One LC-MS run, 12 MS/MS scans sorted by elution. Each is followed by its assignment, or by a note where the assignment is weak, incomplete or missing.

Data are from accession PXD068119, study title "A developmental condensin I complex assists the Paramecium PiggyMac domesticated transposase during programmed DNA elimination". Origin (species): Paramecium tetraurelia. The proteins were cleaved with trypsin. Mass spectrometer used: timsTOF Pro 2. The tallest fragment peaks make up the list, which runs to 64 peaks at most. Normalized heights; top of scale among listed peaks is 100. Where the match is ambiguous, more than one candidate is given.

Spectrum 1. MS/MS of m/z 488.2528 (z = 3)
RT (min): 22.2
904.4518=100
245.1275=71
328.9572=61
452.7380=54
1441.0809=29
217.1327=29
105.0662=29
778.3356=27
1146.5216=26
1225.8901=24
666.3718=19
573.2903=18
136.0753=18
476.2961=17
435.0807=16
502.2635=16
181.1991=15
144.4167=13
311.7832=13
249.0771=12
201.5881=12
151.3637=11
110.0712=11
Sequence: SQPFVPPHAGSNPK
Estimated probability: 60%
Alternatives: -
Neutral mass: 1461.737 Da
Fragment matches: y9 = 904.4518 | y9²⁺ = 452.7380 | y6 = 573.2903 | y5 = 502.2635 | Imm-H = 110.0712

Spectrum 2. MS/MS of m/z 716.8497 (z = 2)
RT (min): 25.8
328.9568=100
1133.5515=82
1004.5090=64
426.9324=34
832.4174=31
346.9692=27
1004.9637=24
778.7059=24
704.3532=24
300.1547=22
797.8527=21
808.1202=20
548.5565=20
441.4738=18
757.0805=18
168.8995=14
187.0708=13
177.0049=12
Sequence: DAIETAQESQNVK
Estimated probability: 90%
Alternatives: -
Explained intensity: 41% | Neutral mass: 1431.685 Da | Stretches of unproven order: D1-A2, T5-A6, E8-K13
Fragment matches: y10 = 1133.5515 | y9 = 1004.5090 | y7 = 832.4174 | y6 = 704.3532 | b3 = 300.1547 | b2 = 187.0708

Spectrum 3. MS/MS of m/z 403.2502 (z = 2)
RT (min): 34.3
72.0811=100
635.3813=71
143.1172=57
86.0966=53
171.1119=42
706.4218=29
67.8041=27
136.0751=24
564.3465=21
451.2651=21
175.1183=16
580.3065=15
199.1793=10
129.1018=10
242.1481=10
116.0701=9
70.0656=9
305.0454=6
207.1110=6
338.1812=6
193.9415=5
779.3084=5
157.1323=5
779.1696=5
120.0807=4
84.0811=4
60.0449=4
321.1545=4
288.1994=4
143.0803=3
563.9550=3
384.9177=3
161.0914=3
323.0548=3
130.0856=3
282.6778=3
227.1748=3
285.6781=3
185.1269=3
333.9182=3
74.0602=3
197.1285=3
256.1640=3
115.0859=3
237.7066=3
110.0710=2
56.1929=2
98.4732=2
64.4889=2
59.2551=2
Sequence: VAALIYR
Estimated probability: 99%
Alternatives: -
Explained intensity: 76% | Neutral mass: 804.486 Da | Stretches of unproven order: none
Fragment matches: Imm-V = 72.0811 | y5 = 635.3813 | a2 = 143.1172 | Imm-L/I = 86.0966 | b2 = 171.1119 | y6 = 706.4218 | Imm-Y = 136.0751 | y4 = 564.3465 | y3 = 451.2651 | y1 = 175.1183 | internal-LI-CO = 199.1793 | b3 = 242.1481 | y2 = 338.1812 | internal-AL-CO = 157.1323 | y2-NH3 = 321.1545 | internal-AA = 143.0803 | y4²⁺ = 282.6778 | internal-LI = 227.1748 | internal-AL = 185.1269 | internal-AAL = 256.1640 | internal-AA-CO = 115.0859

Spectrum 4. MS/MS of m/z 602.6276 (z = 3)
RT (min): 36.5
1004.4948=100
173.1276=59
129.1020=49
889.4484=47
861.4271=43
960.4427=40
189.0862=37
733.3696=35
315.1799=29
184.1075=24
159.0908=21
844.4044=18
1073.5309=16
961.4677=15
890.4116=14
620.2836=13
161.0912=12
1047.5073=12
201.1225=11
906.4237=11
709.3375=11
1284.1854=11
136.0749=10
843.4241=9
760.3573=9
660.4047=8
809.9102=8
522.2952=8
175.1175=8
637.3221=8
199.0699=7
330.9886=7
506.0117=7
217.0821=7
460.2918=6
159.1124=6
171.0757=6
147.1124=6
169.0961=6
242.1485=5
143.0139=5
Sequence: TSVTSEQIAHDDLYAR
Estimated probability: 90%
Alternatives: -
Explained intensity: 23% | Neutral mass: 1804.861 Da | Stretches of unproven order: T1-S2, V3-T4, S5-Q7, A9-D11, L13-A15
Fragment matches: y8 = 960.4427 | b2 = 189.0862 | y15-NH3²⁺ = 844.4044 | y9 = 1073.5309 | a2 = 161.0912 | y12²⁺ = 709.3375 | Imm-Y = 136.0749 | y4 = 522.2952 | y1 = 175.1175 | y5 = 637.3221 | b2-H2O = 171.0757

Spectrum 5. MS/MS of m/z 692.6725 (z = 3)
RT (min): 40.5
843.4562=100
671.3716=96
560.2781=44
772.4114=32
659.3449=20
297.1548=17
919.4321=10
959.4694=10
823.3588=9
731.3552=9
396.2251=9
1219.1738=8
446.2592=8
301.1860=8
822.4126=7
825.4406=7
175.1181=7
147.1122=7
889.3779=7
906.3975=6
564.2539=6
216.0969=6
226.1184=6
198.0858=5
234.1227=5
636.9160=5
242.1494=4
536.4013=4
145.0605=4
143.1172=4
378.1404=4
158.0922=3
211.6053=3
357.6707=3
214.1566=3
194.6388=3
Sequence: ASGLGDNYQNNVATPQAVEK
Estimated probability: 90%
Alternatives: -
Explained intensity: 65% | Neutral mass: 2074.996 Da | Stretches of unproven order: A1-S2, L4-Q9, N10-V12, P15-Q16, A17-E19
Fragment matches: y8 = 843.4562 | y6 = 671.3716 | y7 = 772.4114 | internal-PQA = 297.1548 | y18²⁺ = 959.4694 | internal-PQAV = 396.2251 | y4 = 446.2592 | y8-H2O = 825.4406 | y1 = 147.1122 | b9-NH3 = 889.3779 | b9 = 906.3975 | b3 = 216.0969 | internal-PQ = 226.1184 | b3-H2O = 198.0858 | internal-SG = 145.0605

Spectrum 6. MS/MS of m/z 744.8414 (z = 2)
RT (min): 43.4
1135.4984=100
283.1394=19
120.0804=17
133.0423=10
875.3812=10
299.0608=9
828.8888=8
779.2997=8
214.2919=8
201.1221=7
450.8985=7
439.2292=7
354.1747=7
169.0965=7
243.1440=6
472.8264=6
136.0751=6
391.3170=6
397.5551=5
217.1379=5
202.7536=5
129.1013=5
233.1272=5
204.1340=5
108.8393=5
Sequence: APGQPYSSFDYTR
Estimated probability: 90%
Alternatives: -
Explained intensity: 61% | Neutral mass: 1487.668 Da | Stretches of unproven order: A1-P2, G3-Q4, P5-Y6, S7-D10, Y11-R13
Fragment matches: y9 = 1135.4984 | internal-PGQ = 283.1394 | Imm-F = 120.0804 | y7 = 875.3812 | y3 = 439.2292 | b4 = 354.1747 | b2 = 169.0965 | Imm-Y = 136.0751

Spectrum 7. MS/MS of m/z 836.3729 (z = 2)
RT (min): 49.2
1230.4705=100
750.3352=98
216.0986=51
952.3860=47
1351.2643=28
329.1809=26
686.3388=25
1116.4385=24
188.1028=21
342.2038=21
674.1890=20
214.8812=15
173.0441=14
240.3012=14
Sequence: NTLLDYSDPEEM[+15.9949]TK
Estimated probability: 90%
Alternatives: -
Explained intensity: 72% | Neutral mass: 1670.731 Da | Stretches of unproven order: N1-T2, D5-Y6, S7-D8, P9-K14
Fragment matches: y10 = 1230.4705 | y6 = 750.3352 | b2 = 216.0986 | y8 = 952.3860 | b3 = 329.1809 | a2 = 188.1028 | internal-LLD = 342.2038

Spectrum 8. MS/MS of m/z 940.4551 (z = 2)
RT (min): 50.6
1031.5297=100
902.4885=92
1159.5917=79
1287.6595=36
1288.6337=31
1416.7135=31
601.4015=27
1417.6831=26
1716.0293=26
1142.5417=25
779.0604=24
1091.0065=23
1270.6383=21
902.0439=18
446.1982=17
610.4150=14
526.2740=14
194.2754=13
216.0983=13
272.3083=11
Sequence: GGTFTEQQEGEDVTIIR
Estimated probability: 90%
Alternatives: -
Explained intensity: 65% | Neutral mass: 1878.896 Da | Stretches of unproven order: G1-T3, F4-T5, G10-D12, V13-R17
Fragment matches: y9 = 1031.5297 | y8 = 902.4885 | y10 = 1159.5917 | y11 = 1287.6595 | y12 = 1416.7135 | y5 = 601.4015 | y11-NH3 = 1270.6383 | b5-H2O = 446.1982 | b3 = 216.0983

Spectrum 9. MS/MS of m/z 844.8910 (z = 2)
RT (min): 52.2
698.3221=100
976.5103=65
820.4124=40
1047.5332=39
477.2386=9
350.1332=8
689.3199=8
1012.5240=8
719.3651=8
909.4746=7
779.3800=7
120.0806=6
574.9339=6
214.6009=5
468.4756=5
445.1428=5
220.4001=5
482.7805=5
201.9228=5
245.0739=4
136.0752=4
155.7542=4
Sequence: FSDEYAGVTELGTSGR
Estimated probability: 90%
Alternatives: -
Explained intensity: 52% | Neutral mass: 1687.767 Da | Stretches of unproven order: F1-D3, E4-Y5, G7-V8, E10-L11, G12-R16
Fragment matches: y10 = 976.5103 | y8 = 820.4124 | y11 = 1047.5332 | y5 = 477.2386 | b3 = 350.1332 | y7 = 719.3651 | Imm-F = 120.0806 | internal-DE = 245.0739 | Imm-Y = 136.0752

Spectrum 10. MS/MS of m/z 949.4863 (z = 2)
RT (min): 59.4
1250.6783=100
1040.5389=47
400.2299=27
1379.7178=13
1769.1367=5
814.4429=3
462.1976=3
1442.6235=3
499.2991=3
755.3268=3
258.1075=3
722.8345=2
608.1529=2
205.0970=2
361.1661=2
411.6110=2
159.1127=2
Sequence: SVGFQEPLPESEVVPQR
Estimated probability: 90%
Alternatives: -
Explained intensity: 91% | Neutral mass: 1896.958 Da | Stretches of unproven order: S1-Q5, P7-L8, P9-E10, S11-V13, P15-R17
Fragment matches: y11 = 1250.6783 | y9 = 1040.5389 | y3 = 400.2299 | y12 = 1379.7178 | y7 = 814.4429 | internal-GFQE = 462.1976 | y4 = 499.2991 | internal-QE = 258.1075 | internal-GF = 205.0970 | a2 = 159.1127

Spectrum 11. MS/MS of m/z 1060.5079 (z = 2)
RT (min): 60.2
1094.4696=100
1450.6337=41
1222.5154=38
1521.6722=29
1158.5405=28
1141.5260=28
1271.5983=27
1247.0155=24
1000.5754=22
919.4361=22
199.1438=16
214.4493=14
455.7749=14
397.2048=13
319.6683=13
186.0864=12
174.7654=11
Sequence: VVEASLADLQGQSDQM[+15.9949]AWR
Estimated probability: 90%
Alternatives: -
Explained intensity: 52% | Neutral mass: 2119.001 Da | Stretches of unproven order: E3-L6, D8-L9, G11-R19
Fragment matches: y9 = 1094.4696 | y12 = 1450.6337 | y10 = 1222.5154 | y13 = 1521.6722 | b2 = 199.1438 | internal-QG = 186.0864

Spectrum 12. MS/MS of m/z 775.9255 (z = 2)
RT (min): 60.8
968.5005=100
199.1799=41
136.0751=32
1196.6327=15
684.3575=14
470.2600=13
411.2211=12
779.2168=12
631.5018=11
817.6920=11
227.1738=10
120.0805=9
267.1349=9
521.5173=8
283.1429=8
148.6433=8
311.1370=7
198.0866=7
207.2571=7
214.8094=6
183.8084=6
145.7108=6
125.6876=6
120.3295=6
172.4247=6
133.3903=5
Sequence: LIENIGNLSSVYTK
Estimated probability: 90%
Alternatives: -
Explained intensity: 60% | Neutral mass: 1549.836 Da | Stretches of unproven order: E3-N4, G6-L8, S9-V11, Y12-K14
Fragment matches: y9 = 968.5005 | a2 = 199.1799 | Imm-Y = 136.0751 | y6 = 684.3575 | b4 = 470.2600 | y3 = 411.2211 | b2 = 227.1738